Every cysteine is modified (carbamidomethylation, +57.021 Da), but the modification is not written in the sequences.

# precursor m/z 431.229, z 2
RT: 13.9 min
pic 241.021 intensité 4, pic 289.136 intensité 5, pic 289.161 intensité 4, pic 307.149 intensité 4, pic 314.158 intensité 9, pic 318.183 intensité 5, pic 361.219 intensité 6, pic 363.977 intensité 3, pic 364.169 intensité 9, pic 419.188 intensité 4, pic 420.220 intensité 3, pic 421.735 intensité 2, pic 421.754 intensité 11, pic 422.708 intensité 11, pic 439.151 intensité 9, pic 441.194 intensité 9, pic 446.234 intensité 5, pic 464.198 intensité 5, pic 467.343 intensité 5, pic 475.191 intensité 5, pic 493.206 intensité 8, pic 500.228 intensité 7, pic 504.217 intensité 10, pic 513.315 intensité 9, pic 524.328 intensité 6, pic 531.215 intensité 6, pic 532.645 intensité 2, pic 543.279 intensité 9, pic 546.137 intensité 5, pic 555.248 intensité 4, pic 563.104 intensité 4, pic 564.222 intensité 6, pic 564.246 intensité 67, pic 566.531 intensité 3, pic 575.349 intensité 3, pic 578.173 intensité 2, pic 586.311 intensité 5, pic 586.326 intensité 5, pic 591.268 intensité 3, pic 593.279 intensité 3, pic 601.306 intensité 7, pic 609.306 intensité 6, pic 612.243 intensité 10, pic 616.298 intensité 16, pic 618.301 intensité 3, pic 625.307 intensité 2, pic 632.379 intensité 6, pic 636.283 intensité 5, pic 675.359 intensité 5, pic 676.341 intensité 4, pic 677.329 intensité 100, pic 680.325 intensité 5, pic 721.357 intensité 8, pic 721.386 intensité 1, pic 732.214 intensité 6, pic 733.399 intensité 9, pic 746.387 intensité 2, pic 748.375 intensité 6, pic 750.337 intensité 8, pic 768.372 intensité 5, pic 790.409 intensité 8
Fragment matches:
307.15	y2
364.17	y3
493.21	y4
564.25	y5
677.33	y6
790.41	y7
289.14	y2-18
475.19	y4-18
422.71	p-17^2+
Proposed sequence: AILAEGCK
Confidence: 99%
Modifications: only the fixed ones | Share of listed intensity explained: 43% | Bonds covered: 6 of 7 | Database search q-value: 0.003 | Protein match: Mitochondrial chaperonin 60 (cpn60C, I2FKQ9) | Residues: 125-132 | Organism: Chlamydomonas reinhardtii

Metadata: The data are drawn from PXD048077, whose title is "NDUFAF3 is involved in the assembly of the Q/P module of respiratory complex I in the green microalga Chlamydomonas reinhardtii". The analysed material came from Chlamydomonas reinhardtii. Conditions of this sample: material: purified mitochondria; extract: immunoprecipitation eluate. Cleaved with trypsin. The spectra were recorded on Q Exactive.